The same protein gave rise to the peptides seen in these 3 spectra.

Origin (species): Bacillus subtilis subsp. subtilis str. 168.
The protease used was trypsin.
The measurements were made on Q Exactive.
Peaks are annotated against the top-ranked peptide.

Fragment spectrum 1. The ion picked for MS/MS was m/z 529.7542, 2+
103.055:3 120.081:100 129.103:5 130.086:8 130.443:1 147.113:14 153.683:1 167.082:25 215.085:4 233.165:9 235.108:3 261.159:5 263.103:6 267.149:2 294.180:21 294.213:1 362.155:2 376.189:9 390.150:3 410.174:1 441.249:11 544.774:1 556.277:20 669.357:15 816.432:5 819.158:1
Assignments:
y(1) +K	147.113
y(2) +F	294.180
y(3) +F	441.249
y(4) +D	556.277
y(5) +L	669.357
y(6) +F	816.432
b(3) +[Gln->pyro-Glu]-QMF	390.150
y(1)-H2O	129.103
y(1)-NH3	130.086
a(2)	215.085
a(3)	362.155
int. FL-CO	233.165
int. DF-CO	235.108
int. FL	261.159
int. DF	263.103
int. FLD	376.189
int. DFF	410.174
imm(F)	120.081
Proposed sequence: [Gln->pyro-Glu]-QMFLDFFK, very high

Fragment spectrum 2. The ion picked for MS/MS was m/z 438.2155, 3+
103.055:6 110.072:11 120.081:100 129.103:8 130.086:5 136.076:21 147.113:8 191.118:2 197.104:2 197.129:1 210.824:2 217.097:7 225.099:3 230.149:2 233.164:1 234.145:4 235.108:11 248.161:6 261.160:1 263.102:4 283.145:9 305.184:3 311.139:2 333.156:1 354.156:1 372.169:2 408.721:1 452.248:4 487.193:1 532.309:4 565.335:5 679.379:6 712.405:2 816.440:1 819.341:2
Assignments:
y(1) +K	147.113
y(2) +T	248.161
y(5) +GQV	532.309
y(6) +F	679.379
y(7) +H	816.440
y(7)++	408.721
b(2) +FD	263.102
y(1)-H2O	129.103
y(1)-NH3	130.086
y(2)-H2O	230.149
a(2)	235.108
int. SH-CO	197.104
int. SH	225.099
int. FGQ	333.156
int. FSH-H2O	354.156
int. FSH	372.169
int. DFSH	487.193
imm(H)	110.072
imm(F)	120.081
Proposed sequence: FDFSHFGQVTK, very high

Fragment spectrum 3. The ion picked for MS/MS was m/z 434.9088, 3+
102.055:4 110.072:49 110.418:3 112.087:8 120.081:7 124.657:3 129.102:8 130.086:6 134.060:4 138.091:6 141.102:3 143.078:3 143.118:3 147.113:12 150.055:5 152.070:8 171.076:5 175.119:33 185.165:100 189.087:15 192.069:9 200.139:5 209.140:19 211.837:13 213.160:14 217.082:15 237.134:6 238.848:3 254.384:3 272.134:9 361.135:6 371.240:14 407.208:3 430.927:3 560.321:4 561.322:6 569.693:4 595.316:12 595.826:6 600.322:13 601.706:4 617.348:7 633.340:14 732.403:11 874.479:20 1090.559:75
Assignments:
y(1) +R	175.119
y(5)	560.321
y(6) +G	617.348
y(9) +SGI	874.479
y(11) +SE	1090.559
y(12)++ +V	595.316
b(2) +IV	213.160
y(6)-NH3	600.322
a(2)	185.165
int. SE-CO	189.087
int. SE	217.082
int. SESG	361.135
imm(E)	102.055
imm(R-NH3)	112.087
Proposed sequence: IVSESGIGAGTRR, very high

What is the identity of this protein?
Alanine--tRNA ligase (alaS, O34526).

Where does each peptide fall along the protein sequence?
QMFLDFFK (11-18), FDFSHFGQVTK (598-608), IVSESGIGAGTRR (684-696).

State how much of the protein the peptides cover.
Covered: 32 of 878 residues = 4%.